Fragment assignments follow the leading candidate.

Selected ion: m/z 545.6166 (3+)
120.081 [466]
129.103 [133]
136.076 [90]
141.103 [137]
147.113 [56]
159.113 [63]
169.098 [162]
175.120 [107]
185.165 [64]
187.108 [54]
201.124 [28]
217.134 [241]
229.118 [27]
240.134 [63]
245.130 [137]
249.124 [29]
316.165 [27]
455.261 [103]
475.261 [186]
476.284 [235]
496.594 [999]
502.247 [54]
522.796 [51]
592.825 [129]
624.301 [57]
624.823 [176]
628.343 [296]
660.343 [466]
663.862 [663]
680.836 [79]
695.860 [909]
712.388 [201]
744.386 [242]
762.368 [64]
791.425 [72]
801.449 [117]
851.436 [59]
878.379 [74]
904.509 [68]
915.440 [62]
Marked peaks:
| m/z | ion |
|---|---|
| 175.120 | y1 +R |
| 476.284 | y4 +TSL |
| 801.449 | y7 +PLD |
| 522.796 | y9²⁺ +SR |
| 624.823 | y11²⁺ +GM(ox) |
| 660.343 | y12²⁺ +A |
| 695.860 | y13²⁺ +A |
| 744.386 | y14²⁺ +P |
| 496.594 | y14³⁺ |
| 245.130 | b2 +FP |
| 316.165 | b3 +A |
| 592.825 | y11-CH4SO²⁺ |
| 628.343 | y12-CH4SO²⁺ |
| 663.862 | y13-CH4SO²⁺ |
| 712.388 | y14-CH4SO²⁺ |
| 217.134 | a2 |
| 141.103 | int PA-CO |
| 169.098 | int PA |
| 201.124 | int SL |
| 229.118 | int LD |
| 240.134 | int PAA |
| 120.081 | imm F |
Best match: FPAAGM(ox)SRPLDTSLR
Confidence: near certain
Mods: oxidation on M6; Share of listed intensity explained: 81%; Bond coverage: 8 of 14; Organism: Homo sapiens; Neutral mass: 1633.828 Da; Order not shown by the fragments: G5-M6, S7-R8, P9-D11, T12-L14

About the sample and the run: Sample origin: Homo sapiens. enzyme=trypsin. Fragmentation was carried out by HCD.